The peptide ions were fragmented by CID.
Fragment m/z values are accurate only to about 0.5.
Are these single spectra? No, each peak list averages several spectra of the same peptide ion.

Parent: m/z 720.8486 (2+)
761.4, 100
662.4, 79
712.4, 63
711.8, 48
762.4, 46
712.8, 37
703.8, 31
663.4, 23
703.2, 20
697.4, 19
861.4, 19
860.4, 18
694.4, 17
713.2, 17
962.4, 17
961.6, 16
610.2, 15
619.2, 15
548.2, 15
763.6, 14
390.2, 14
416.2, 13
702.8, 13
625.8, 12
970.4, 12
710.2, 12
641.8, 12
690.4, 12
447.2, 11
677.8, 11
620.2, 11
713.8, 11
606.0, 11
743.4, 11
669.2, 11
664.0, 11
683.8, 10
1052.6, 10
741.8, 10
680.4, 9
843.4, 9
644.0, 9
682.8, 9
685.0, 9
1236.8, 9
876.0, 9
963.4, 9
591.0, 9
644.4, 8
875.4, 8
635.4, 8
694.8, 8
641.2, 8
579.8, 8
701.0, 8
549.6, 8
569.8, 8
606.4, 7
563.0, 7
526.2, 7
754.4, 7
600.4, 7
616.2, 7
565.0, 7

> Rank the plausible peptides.
GM[Oxidation]FGATVVNTGSQR (99%)

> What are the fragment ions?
[(390.2, "y3"), (447.2, "y4"), (548.2, "y5"), (563.0, "b6-H2O"), (644.4, "y6-H2O"), (662.4, "y6"), (663.4, "y6 isotope"), (680.4, "b7"), (711.8, "precursor-H2O^2"), (743.4, "y7-H2O"), (761.4, "y7"), (762.4, "y7 isotope"), (843.4, "y8-NH3"), (860.4, "y8"), (875.4, "b9-H2O"), (961.6, "y9"), (1236.8, "y12")]